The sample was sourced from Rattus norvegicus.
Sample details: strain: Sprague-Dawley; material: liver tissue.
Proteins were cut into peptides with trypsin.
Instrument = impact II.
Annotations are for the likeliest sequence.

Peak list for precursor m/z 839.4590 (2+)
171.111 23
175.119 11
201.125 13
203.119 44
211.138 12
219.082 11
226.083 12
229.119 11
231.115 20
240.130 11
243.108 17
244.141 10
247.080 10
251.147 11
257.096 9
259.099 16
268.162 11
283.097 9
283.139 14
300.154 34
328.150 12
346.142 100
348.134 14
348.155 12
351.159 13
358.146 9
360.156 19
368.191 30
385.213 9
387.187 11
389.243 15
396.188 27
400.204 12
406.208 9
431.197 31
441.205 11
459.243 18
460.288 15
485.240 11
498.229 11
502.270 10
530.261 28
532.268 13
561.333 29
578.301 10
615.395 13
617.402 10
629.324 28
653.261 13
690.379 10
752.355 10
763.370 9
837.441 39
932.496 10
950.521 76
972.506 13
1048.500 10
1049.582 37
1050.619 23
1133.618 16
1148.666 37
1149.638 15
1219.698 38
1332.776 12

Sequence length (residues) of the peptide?
15 residues.

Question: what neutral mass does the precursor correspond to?
Multiplying (m/z − 1.00728) by 2 gives a neutral mass of 1676.903 Da.

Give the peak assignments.
internal AV: 171.111
y1: 175.119
a2: 203.119
internal DL: 229.119
b2: 231.115
internal DLA: 300.154
b3: 346.142
internal MDL: 360.156
y3: 389.243
internal MDLA: 431.197
y4: 460.288
a5: 502.270
b5: 530.261
y5: 561.333
b6: 629.324
y6: 690.379
y7: 837.441
y8: 950.521
y9: 1049.582
y10: 1148.666
y11: 1219.698
y12: 1332.776

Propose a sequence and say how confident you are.
#1 VMDLAVVLFETATLR (confident)

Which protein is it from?
Endoplasmin (Hsp90b1, Q66HD0), residues 710 to 724.

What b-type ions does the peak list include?
b2, b3, b5 and b6.